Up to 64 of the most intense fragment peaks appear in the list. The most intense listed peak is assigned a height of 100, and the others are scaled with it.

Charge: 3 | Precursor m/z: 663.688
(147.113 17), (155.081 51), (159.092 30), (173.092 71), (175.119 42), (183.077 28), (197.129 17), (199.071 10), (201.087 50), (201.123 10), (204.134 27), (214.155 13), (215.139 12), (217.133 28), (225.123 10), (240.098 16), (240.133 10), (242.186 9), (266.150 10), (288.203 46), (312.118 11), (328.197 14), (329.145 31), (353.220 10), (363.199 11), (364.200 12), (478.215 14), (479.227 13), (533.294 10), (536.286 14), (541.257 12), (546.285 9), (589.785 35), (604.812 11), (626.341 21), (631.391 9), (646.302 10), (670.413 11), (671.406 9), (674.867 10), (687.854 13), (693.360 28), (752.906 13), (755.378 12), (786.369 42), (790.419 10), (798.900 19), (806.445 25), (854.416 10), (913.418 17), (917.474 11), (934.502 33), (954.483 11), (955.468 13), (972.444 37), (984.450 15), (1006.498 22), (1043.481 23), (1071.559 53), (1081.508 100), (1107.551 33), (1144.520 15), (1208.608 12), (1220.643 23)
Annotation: nothing assigned
Proposed sequence: unknown
Neutral mass: 1988.042 Da

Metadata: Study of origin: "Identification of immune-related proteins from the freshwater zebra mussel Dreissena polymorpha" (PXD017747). The sample derives from Dreissena polymorpha. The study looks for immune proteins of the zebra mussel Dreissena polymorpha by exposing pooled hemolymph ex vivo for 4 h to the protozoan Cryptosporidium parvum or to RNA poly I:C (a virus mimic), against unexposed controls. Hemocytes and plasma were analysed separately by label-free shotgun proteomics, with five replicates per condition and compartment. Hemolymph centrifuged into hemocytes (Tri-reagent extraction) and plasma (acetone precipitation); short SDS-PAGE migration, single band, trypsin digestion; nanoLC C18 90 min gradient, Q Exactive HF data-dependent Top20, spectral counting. The digesting enzyme was trypsin. Measured on Q Exactive HF.